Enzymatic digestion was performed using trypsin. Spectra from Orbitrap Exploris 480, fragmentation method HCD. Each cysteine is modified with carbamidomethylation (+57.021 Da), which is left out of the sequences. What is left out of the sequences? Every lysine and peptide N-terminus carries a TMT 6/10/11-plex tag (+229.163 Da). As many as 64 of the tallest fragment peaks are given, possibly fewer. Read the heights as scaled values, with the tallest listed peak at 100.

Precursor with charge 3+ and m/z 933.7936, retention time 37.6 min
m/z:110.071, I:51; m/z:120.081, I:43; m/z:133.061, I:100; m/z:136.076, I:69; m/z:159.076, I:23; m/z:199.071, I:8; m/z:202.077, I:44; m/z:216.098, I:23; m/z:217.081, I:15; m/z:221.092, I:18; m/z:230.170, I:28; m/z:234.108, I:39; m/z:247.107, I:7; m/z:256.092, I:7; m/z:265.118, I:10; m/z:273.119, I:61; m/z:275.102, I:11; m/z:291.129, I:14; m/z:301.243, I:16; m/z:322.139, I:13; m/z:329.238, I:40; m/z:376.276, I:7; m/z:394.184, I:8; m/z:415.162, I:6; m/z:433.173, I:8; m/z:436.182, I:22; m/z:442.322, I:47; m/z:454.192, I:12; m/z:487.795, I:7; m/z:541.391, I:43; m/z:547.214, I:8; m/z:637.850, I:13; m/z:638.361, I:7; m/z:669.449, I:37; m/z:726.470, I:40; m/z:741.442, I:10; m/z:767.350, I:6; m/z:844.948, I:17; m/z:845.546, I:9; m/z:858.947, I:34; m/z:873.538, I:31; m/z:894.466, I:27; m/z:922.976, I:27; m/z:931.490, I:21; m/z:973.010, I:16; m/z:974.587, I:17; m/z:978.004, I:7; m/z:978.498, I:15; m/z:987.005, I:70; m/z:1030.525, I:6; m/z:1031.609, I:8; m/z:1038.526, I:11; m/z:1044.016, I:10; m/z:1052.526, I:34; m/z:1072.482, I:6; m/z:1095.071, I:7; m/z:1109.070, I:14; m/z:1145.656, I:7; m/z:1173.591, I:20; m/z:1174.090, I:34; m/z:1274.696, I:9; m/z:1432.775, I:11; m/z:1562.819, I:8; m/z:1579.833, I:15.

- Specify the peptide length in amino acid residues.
  24 residues long.

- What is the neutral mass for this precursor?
  The expression (m/z − 1.00728) × 3 evaluates to 2798.359 Da.

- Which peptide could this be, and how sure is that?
  VIVQGFTGNEGTFHAGQMIEYGTN
Match probability: 99%

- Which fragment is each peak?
  y1 = 133.06, b17 2+ = 987.01, imm Y = 136.08, y3-H2O = 273.12, imm H = 110.07, b2 = 442.32, imm F = 120.08, b3 = 541.39, b5 = 726.47, b1 = 329.24, y2 = 234.11, b4 = 669.45, b18 2+ = 1052.53, b14 2+ = 858.95, b20 2+ isotope = 1174.09, b6 = 873.54, cleaved tag = 230.17, b16 2+ = 922.98, b15 2+ = 894.47, y2-H2O = 216.10, int(TG) = 159.08, y4-H2O = 436.18, b20 2+ = 1173.59, int(YG) = 221.09, b7 = 974.59, a1 = 301.24, b13 = 1579.83, b17-NH3 2+ = 978.50, y2-NH3 = 217.08, y3 = 291.13, b19 2+ = 1109.07, int(YGT) = 322.14, y4 = 454.19, b18-NH3 2+ = 1044.02, a6 = 845.55, b10 = 1274.70, int(HAGQ) = 394.18, b8 = 1031.61, b9 = 1145.66, b17-H2O 2+ = 978.00